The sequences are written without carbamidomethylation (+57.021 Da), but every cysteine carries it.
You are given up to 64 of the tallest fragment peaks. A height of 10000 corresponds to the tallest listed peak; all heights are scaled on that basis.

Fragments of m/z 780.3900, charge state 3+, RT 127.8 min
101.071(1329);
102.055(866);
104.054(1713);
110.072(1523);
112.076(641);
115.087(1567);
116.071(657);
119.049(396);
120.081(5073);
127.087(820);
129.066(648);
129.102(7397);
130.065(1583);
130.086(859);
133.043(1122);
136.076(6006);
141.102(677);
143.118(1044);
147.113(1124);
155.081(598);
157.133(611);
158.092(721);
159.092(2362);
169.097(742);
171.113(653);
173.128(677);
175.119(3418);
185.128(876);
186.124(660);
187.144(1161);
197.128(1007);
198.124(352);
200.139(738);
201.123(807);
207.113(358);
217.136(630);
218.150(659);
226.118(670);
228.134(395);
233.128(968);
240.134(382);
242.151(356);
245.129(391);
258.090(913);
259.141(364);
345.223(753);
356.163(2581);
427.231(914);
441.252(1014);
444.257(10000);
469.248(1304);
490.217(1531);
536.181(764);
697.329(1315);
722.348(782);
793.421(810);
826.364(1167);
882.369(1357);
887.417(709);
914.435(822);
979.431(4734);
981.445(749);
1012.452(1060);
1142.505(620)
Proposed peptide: [-17.0265]-QIMLVKKEFPYPCYDPATR
Estimated probability: 90%
PTMs: cyclisation to pyroglutamate on the N-terminus; Chemical formula: C108H163N25O29S2; Precursor mass error: -0.4 ppm; Bond coverage: 7 of 18; Protein match: Granzyme A (GZMA, P12544); Taxon: Homo sapiens; Precursor neutral mass: 2338.148 Da
Annotation: 175.119 y(1) +R, 444.257 y(4) +PAT, 722.348 y(6) +YD, 882.369 y(7) +C, 979.431 y(8) +P, 490.217 y(8)^2+, 356.163 b(3) +[-17.0265]-QIM, 469.248 b(4) +L, 158.092 y(1)-NH3, 259.141 y(2)-NH3, 427.231 y(4)-NH3, 207.113 b(2)-H2O, 197.128 a(2), 441.252 a(4), 141.102 internal PA-CO, 169.097 internal PA, 245.129 internal FP, 258.090 internal PC, 536.181 internal PCYD, 101.071 imm Q, 102.055 imm E, 104.054 imm M, 120.081 imm F, 133.043 imm C(cam), 136.076 imm Y

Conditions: Sample source (organism): Homo sapiens. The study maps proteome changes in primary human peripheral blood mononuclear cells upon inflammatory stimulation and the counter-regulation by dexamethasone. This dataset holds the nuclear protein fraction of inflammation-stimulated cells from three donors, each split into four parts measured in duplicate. The peptides result from digestion with trypsin. Which fragmentation method? HCD.